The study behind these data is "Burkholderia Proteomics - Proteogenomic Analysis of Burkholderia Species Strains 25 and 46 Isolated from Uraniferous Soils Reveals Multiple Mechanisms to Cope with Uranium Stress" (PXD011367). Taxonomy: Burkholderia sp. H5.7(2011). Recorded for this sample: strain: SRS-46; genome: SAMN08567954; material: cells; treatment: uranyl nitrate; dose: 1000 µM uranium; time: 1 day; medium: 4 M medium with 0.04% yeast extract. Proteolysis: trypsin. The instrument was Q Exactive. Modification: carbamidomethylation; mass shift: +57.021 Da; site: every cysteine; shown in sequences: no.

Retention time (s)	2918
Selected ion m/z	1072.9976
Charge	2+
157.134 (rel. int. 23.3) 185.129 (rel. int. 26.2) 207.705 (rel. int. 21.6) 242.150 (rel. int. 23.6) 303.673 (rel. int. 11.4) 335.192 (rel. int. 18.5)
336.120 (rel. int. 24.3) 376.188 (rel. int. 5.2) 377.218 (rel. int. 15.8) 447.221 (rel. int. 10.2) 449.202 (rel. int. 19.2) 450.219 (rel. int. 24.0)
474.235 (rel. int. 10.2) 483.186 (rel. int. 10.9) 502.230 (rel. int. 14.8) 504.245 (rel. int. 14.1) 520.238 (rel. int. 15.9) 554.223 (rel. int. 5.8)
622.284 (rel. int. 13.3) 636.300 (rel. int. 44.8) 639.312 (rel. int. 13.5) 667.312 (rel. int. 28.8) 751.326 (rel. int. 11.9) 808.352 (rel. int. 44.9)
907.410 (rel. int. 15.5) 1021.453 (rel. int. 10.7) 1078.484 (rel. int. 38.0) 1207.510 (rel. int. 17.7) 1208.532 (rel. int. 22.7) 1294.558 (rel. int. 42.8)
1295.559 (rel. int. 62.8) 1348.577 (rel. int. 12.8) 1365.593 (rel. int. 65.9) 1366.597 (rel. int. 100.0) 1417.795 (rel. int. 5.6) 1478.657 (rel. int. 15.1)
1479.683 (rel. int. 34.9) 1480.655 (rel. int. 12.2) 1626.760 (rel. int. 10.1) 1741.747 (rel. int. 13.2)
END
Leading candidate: ALGYDFIASEGNVGDWDSTK
Chance of being right: 0.99
Elemental formula: C95H137N23O34 | Theoretical neutral mass: 2143.9698 Da | Intensity explained: 80% | Measured neutral mass: 2143.981 Da | Stretches of unproven order: A1-L2, Y4-D5, S18-K20
Peak identities:
- 1366.597: y13 isotope
- 1365.593: y13
- 1295.559: y12 isotope
- 808.352: y7
- 636.300: y5
- 1294.558: y12
- 1078.484: y10
- 667.312: b6
- 185.129: b2
- 336.120: int(GYD)
- 450.219: y4
- 242.150: b3
- 157.134: a2
- 449.202: int(LGYD)
- 335.192: y3
- 1207.510: y11
- 520.238: b5
- 907.410: y8
- 1478.657: y14
- 502.230: b5-H2O
- 639.312: a6
- 1348.577: y13-NH3
- 751.326: y6
- 483.186: int(GYDF)
- 1021.453: y9
- 447.221: int(DFIA)
- 376.188: int(DFI)